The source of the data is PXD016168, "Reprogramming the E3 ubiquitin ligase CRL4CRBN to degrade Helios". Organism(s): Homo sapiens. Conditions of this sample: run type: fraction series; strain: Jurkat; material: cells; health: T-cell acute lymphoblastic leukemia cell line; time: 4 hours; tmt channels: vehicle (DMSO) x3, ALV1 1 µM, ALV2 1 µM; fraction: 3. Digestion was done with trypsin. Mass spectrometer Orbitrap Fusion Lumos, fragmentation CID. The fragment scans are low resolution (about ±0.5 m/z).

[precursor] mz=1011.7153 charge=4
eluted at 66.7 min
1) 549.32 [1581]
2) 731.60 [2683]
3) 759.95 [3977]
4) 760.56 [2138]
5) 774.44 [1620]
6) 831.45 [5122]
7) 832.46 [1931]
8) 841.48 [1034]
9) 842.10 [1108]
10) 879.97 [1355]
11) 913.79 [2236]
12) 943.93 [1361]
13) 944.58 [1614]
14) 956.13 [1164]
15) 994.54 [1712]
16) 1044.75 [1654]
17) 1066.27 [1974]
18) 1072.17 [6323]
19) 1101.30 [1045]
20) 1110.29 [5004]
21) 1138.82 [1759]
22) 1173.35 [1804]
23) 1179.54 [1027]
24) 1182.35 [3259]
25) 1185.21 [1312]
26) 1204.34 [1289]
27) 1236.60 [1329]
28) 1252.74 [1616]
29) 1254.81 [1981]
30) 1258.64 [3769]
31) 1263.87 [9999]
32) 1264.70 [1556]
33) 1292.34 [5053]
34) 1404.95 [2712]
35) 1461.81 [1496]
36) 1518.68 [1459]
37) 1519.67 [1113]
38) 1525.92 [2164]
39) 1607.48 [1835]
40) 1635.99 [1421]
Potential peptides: {"(+229.16)-QPSGGQIHTGMGSYQQNSMGSYGPQGGQYGPQGGYPR": 0.90}
PTMs: a TMT 6/10/11-plex tag on the N-terminus
Elemental formula: C169[13C]4H256N51[15N]O57S2
Precursor mass error: +1.1 ppm
Intensity explained: 75%
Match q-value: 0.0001
Order not fixed by the main ion series: Q1-Q15, N17-S18, P24-Q25, G27-Q28, P31-Q32, G33-R37
Assigned peaks: 549.32 y5+; 774.44 y7+; 831.45 y8+; 994.54 y9+; 1179.54 y11+; 1236.60 y12+; 731.60 y14++; 1518.68 y15+; 759.95 y15++; 841.48 y16++; 913.79 y18++; 879.97 b15++; 943.93 b16++; 1044.75 b18++; 1110.29 b19++; 1138.82 b20++; 1182.35 b21++; 1263.87 b22++; 1292.34 b23++; 1404.95 b25++; 1525.92 b28++; 1607.48 b29++; 1635.99 b30++; 1101.30 b19-H2O++; 1173.35 b21-H2O++; 1254.81 b22-H2O++; 1461.81 y14+ or b27++; 832.46 y8+ M+1; 1519.67 y15+ M+1